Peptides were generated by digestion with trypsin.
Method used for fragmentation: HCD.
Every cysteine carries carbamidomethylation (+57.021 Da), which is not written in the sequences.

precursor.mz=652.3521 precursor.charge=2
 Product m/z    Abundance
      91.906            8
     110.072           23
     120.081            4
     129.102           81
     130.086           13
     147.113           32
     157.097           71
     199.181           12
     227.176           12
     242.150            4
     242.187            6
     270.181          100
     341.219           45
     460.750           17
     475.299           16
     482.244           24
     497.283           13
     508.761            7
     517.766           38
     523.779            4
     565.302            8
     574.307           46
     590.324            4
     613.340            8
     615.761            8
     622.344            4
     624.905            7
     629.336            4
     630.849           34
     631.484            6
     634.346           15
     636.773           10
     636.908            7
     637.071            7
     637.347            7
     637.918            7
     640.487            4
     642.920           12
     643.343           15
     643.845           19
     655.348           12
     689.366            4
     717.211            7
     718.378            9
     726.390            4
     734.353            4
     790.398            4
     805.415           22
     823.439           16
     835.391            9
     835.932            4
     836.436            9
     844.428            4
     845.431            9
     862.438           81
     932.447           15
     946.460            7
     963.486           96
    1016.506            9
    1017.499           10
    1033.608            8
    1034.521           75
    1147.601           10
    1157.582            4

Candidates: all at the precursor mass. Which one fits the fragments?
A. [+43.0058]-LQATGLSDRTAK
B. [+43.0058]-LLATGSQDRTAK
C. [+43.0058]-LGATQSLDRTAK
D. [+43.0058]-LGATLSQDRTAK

Option: B; peptide: [+43.0058]-LLATGSQDRTAK. b and y ions matched in the spectrum: 7 for A, 16 for B, 7 for C and 9 for D.

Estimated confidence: high
Peak identities:
270.181: b(2)
963.486: y(9)
129.102: a(1)
862.438: y(8)
1034.521: y(10)
157.097: b(1)
574.307: y(11) 2+
341.219: b(3)
517.766: y(10) 2+
147.113: y(1)
482.244: y(9) 2+
805.415: y(7)
643.845: prec-NH3 2+
475.299: y(4)
643.343: prec-H2O 2+
130.086: y(1)-NH3
1017.499: y(10)-NH3
1147.601: y(11)
718.378: y(6)
1016.506: y(10)-H2O
565.302: y(11)-H2O 2+
508.761: y(10)-H2O 2+
946.460: y(9)-NH3
242.187: a(2)
844.428: y(8)-H2O
1157.582: b(11)
590.324: y(5)